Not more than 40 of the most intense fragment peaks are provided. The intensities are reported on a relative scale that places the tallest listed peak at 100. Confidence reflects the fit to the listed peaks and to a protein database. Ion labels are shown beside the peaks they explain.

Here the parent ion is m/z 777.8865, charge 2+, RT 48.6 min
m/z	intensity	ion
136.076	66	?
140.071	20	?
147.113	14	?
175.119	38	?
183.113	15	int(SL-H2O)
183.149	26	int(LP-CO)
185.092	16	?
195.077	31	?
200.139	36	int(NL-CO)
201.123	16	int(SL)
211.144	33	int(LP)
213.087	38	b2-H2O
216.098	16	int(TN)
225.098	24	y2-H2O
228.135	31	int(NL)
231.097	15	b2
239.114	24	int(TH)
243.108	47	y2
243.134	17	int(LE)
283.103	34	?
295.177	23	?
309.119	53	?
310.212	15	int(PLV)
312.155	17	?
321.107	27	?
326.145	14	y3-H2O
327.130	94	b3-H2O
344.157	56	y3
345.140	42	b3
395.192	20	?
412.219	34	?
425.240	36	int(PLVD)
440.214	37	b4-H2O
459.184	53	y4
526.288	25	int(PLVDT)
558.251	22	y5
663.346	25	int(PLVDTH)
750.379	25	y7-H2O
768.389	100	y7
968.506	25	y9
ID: ETNLESLPLVDTHS, probability 0.99
Modifications: none
Molecular formula: C66H107N17O26
Precursor mass error: +0.7 ppm
Share of listed intensity explained: 70%
Neutral mass: 1553.758 Da
Specificity: one end was not made by the enzyme

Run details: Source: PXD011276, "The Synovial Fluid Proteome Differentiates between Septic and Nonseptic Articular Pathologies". Sample species: Equus caballus. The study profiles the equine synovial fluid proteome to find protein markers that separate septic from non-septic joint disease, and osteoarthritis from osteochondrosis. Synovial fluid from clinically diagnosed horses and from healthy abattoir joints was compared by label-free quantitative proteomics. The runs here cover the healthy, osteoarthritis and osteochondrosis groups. enzyme=trypsin. Acquisition instrument: Q Exactive.